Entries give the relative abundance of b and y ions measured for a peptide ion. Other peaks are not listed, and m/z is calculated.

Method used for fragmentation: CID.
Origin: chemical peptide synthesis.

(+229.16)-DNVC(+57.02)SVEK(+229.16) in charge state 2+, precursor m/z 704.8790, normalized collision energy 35
345.197 | 56 b1 / 346.213 | 4 y4^2+ / 376.276 | 71 y1 /
426.228 | 2 y5^2+ / 459.240 | 46 b2 / 505.318 | 58 y2 /
558.308 | 63 b3 / 604.387 | 26 y3 / 691.419 | 51 y4 /
718.339 | 19 b4 / 805.371 | 23 b5 / 851.449 | 100 y5 /
904.440 | 29 b6 / 950.518 | 42 y6 / 1033.482 | 91 b7 /
1064.561 | 65 y7

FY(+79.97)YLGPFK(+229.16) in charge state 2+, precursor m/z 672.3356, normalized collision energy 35
376.276 | 28 y1 / 391.105 | 28 b2 / 477.287 | 3 y6^2+ /
523.344 | 8 y2 / 554.169 | 100 b3 / 598.801 | 2 y7^2+ /
620.397 | 100 y3 / 677.418 | 61 y4 / 724.274 | 52 b5 /
790.502 | 48 y5 / 821.327 | 2 b6 / 953.566 | 29 y6 /
968.395 | 12 b7

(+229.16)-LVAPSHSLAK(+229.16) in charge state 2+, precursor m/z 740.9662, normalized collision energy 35
343.254 | 39 b1 / 376.276 | 23 y1 / 392.748 | 2 y5^2+ /
442.323 | 53 b2 / 447.313 | 14 y2 / 484.790 | 10 y7^2+ /
513.360 | 69 b3 / 517.813 | 2 b8^2+ / 520.309 | 4 y8^2+ /
553.332 | 2 b9^2+ / 560.397 | 10 y3 / 569.843 | 4 y9^2+ /
610.413 | 3 b4 / 647.429 | 23 y4 / 697.445 | 8 b5 /
784.488 | 10 y5 / 834.503 | 8 b6 / 871.520 | 7 y6 /
921.536 | 7 b7 / 968.573 | 100 y7 / 1034.620 | 8 b8 /
1039.610 | 45 y8 / 1105.657 | 11 b9 / 1138.678 | 27 y9

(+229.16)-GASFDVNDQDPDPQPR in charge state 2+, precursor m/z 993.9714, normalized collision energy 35
445.261 | 2 b3 / 497.283 | 100 y4 / 592.329 | 2 b4 /
707.356 | 16 b5 / 709.363 | 36 y6 / 806.425 | 4 b6 /
824.390 | 1 y7 / 920.468 | 2 b7 / 952.448 | 10 y8 /
1035.495 | 24 b8 / 1163.553 | 2 b9 / 1181.518 | 3 y10 /
1278.580 | 74 b10 / 1280.587 | 9 y11 / 1490.660 | 52 b12

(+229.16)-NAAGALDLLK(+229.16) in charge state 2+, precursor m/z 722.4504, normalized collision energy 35
344.213 | 20 b1 / 376.276 | 37 y1 / 415.250 | 25 b2 /
486.287 | 24 b3 / 489.360 | 16 y2 / 543.309 | 12 b4 /
602.444 | 100 y3 / 614.346 | 29 b5 / 717.471 | 6 y4 /
727.430 | 5 b6 / 830.555 | 16 y5 / 842.457 | 86 b7 /
901.592 | 9 y6 / 955.541 | 18 b8 / 958.613 | 32 y7 /
1029.651 | 26 y8 / 1068.625 | 20 b9 / 1100.688 | 14 y9

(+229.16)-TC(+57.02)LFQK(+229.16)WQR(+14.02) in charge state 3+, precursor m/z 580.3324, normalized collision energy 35
189.135 | 11 y1 / 317.193 | 3 y2 / 331.218 | 6 b1 /
430.769 | 4 y4^2+ / 491.249 | 13 b2 / 494.798 | 4 y5^2+ /
503.272 | 6 y3 / 568.332 | 14 y6^2+ / 604.333 | 29 b3 /
618.862 | 69 b6^2+ / 624.874 | 9 y7^2+ / 704.890 | 28 y8^2+ /
711.902 | 50 b7^2+ / 751.401 | 9 b4 / 775.931 | 100 b8^2+ /
860.530 | 2 y4 / 879.460 | 5 b5 / 988.589 | 2 y5

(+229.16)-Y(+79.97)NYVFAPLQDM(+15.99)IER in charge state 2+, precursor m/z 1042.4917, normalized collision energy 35
417.246 | 3 y3 / 473.200 | 6 b1 / 544.774 | 1 y9^2+ /
564.281 | 22 y4 / 587.243 | 11 b2 / 679.308 | 4 y5 /
749.374 | 2 y12^2+ / 750.306 | 25 b3 / 807.367 | 5 y6 /
849.375 | 53 b4 / 920.451 | 4 y7 / 996.443 | 79 b5 /
1017.503 | 75 y8 / 1067.480 | 100 b6 / 1088.541 | 32 y9 /
1164.533 | 3 b7 / 1235.609 | 39 y10 / 1277.617 | 10 b8 /
1334.677 | 11 y11 / 1405.675 | 8 b9 / 1497.741 | 3 y12 /
1520.702 | 41 b10 / 1611.784 | 5 y13 / 1780.822 | 2 b12 /
1909.865 | 5 b13

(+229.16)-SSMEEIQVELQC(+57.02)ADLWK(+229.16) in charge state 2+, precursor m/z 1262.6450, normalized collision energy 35
376.276 | 16 y1 / 404.234 | 6 b2 / 535.275 | 12 b3 /
562.355 | 35 y2 / 664.317 | 37 b4 / 675.439 | 75 y3 /
745.897 | 1 y10^2+ / 790.466 | 18 y4 / 793.360 | 94 b5 /
861.503 | 16 y5 / 906.444 | 63 b6 / 930.990 | 3 y13^2+ /
995.511 | 2 y14^2+ / 1021.534 | 43 y6 / 1034.503 | 100 b7 /
1061.031 | 1 y15^2+ / 1104.547 | 2 y16^2+ / 1133.571 | 85 b8 /
1149.592 | 25 y7 / 1262.614 | 8 b9 / 1375.698 | 35 b10 /
1391.719 | 56 y9 / 1490.787 | 33 y10 / 1503.756 | 20 b11 /
1618.846 | 24 y11 / 1663.787 | 5 b12 / 1731.930 | 15 y12 /
1734.824 | 5 b13 / 1849.851 | 26 b14 / 1860.973 | 8 y13 /
1962.935 | 10 b15 / 1990.015 | 3 y14

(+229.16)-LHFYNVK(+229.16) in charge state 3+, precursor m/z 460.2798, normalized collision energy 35
240.660 | 8 b2^2+ / 295.197 | 2 y3^2+ / 314.194 | 60 b3^2+ /
343.254 | 6 b1 / 376.276 | 100 y1 / 395.726 | 50 b4^2+ /
450.263 | 11 y5^2+ / 452.748 | 64 b5^2+ / 475.344 | 43 y2 /
480.313 | 84 b2 / 502.282 | 56 b6^2+ / 518.792 | 2 y6^2+ /
589.387 | 91 y3 / 627.382 | 42 b3 / 752.450 | 16 y4 /
790.445 | 6 b4 / 904.488 | 2 b5

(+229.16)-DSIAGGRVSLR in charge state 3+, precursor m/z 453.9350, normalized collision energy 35
175.119 | 30 y1 / 188.121 | 2 y3^2+ / 237.655 | 2 y4^2+ /
288.203 | 4 y2 / 315.706 | 2 y5^2+ / 344.217 | 5 y6^2+ /
345.197 | 30 b1 / 372.727 | 6 y7^2+ / 375.235 | 32 y3 /
408.246 | 9 y8^2+ / 432.229 | 55 b2 / 443.751 | 74 b7^2+ /
464.788 | 7 y9^2+ / 474.303 | 43 y4 / 493.285 | 6 b8^2+ /
508.304 | 86 y10^2+ / 536.801 | 47 b9^2+ / 545.313 | 69 b3 /
593.343 | 100 b10^2+ / 616.350 | 29 b4 / 630.405 | 1 y5 /
673.372 | 8 b5 / 730.393 | 5 b6 / 1072.595 | 1 b9

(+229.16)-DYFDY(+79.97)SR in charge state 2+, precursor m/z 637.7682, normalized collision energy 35
262.151 | 1 y2 / 345.197 | 26 b1 / 505.181 | 72 y3 /
508.260 | 13 b2 / 620.208 | 14 y4 / 655.329 | 9 b3 /
767.276 | 16 y5 / 770.356 | 100 b4 / 930.339 | 32 y6 /
1013.385 | 10 b5 / 1100.417 | 11 b6

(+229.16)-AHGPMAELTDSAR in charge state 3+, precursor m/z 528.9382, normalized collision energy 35
175.119 | 3 y1 / 219.637 | 3 b2^2+ / 246.156 | 1 y2 /
248.147 | 8 b3^2+ / 296.674 | 26 b4^2+ / 301.207 | 3 b1 /
333.188 | 24 y3 / 362.194 | 59 b5^2+ / 397.713 | 57 b6^2+ /
438.266 | 30 b2 / 448.215 | 38 y4 / 462.234 | 100 b7^2+ /
495.288 | 33 b3 / 497.237 | 1 y9^2+ / 518.776 | 59 b8^2+ /
545.763 | 12 y10^2+ / 549.263 | 69 y5 / 569.300 | 8 b9^2+ /
574.274 | 11 y11^2+ / 626.813 | 25 b10^2+ / 642.804 | 1 y12^2+ /
662.347 | 47 y6 / 670.329 | 2 b11^2+ / 723.381 | 5 b5 /
791.389 | 30 y7 / 794.418 | 4 b6 / 862.427 | 27 y8 /
923.461 | 3 b7 / 993.467 | 5 y9

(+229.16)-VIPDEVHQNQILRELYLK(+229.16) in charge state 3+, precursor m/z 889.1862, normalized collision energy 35
329.239 | 14 b1 / 376.276 | 11 y1 / 442.323 | 18 b2 /
489.360 | 6 y2 / 525.829 | 1 y6^2+ / 574.319 | 2 b8^2+ /
582.371 | 1 y7^2+ / 631.341 | 2 b9^2+ / 638.913 | 2 y8^2+ /
652.423 | 7 y3 / 654.402 | 18 b4 / 695.370 | 5 b10^2+ /
702.942 | 3 y9^2+ / 751.912 | 5 b11^2+ / 759.964 | 3 y10^2+ /
765.507 | 5 y4 / 783.445 | 8 b5 / 808.454 | 3 b12^2+ /
823.993 | 8 y11^2+ / 882.513 | 2 b6 / 892.523 | 3 y12^2+ /
894.550 | 3 y5 / 942.057 | 8 y13^2+ / 951.026 | 4 b14^2+ /
1006.578 | 45 y14^2+ / 1007.568 | 11 b15^2+ / 1019.572 | 3 b7 /
1050.651 | 2 y6 / 1064.092 | 4 y15^2+ / 1089.099 | 6 b16^2+ /
1112.618 | 100 y16^2+ / 1145.641 | 12 b17^2+ / 1147.631 | 2 b8 /
1163.735 | 1 y7 / 1169.160 | 39 y17^2+ / 1261.674 | 1 b9 /
1518.921 | 1 y10